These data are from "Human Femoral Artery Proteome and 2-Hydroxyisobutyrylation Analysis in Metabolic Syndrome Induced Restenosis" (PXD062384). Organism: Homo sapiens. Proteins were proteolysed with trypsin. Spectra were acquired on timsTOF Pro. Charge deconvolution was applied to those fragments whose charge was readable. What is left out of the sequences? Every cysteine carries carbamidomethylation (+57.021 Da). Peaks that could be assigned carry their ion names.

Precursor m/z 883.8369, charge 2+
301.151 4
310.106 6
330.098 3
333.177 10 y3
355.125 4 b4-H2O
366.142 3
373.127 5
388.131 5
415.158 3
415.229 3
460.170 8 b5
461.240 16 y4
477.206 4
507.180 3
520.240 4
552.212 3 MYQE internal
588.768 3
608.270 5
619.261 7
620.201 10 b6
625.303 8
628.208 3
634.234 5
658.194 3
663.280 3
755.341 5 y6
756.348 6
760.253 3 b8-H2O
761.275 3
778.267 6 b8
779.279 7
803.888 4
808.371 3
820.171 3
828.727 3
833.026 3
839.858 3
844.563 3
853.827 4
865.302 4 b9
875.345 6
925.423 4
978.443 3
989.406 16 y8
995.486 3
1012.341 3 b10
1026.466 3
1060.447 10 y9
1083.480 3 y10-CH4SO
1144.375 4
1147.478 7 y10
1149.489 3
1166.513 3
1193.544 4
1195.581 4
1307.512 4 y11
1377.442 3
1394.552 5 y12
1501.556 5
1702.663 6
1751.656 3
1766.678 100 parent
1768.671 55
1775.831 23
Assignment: ADGESCSASM(ox)MYQEGK 99%
Modifications: oxidation on M10 | Elemental formula: C68H107N19O30S3 | Backbone bonds with an ion: 9 of 15 | Protein match: Antithrombin-III (SERPINC1, P01008) | Precursor neutral mass: 1765.659 Da